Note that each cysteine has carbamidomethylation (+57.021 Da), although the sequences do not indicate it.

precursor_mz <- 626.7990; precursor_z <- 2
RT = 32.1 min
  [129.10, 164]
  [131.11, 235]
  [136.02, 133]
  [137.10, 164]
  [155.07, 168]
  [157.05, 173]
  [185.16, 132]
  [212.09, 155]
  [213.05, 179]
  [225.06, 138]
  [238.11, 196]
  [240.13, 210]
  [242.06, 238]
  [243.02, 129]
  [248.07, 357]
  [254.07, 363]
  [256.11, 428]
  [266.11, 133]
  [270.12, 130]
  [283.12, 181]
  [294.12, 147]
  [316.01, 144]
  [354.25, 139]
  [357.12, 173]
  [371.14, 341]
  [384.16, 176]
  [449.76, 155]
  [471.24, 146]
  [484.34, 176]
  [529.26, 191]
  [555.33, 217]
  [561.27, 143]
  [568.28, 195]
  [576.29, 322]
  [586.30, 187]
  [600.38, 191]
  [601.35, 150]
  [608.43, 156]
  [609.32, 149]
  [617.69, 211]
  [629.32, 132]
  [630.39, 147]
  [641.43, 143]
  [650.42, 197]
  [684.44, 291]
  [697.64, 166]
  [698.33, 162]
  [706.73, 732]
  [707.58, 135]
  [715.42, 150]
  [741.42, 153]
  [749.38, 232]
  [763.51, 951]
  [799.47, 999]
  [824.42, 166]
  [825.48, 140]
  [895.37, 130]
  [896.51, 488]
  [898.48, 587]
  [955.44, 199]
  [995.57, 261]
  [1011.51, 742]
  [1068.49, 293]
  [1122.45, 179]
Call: LQDFYDSTAGK(+8.01) [confident, 99%]
Theoretical neutral mass: 1251.5863 Da; Mass error: -2.3 ppm; Explained intensity: 25%; Bond coverage: 9 of 10; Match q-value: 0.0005; Protein match: 5'-deoxynucleotidase HDDC2 (HDDC2, Q7Z4H3); Species: Homo sapiens
Fragment annotation:
imm(Y) 136.02
y1-H2O 137.10
y1 155.07
y2 212.09
b2-NH3 225.06
b2 242.06
y3-NH3 266.11
y3 283.12
b3 357.12
y4 384.16
y5 471.24
y6-H2O 568.28
y6 586.30
p-H2O++ 617.69
y7 749.38
y8 896.51
y9 1011.51

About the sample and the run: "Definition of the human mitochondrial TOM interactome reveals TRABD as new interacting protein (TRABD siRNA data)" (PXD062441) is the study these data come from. Species: Homo sapiens. Sample conditions: strain: HEK293 Flp-In T-REx; material: whole cell lysate; medium: SILAC DMEM high glucose with 10% dialyzed FBS; time: 72 h after siRNA transfection; silac mix: TRABD siRNA versus non-targeting siRNA. Peptides were produced with trypsin as the protease. Spectra from Orbitrap Ascend, fragmentation method HCD. Fragment masses are of low resolution, good to about 0.5 m/z.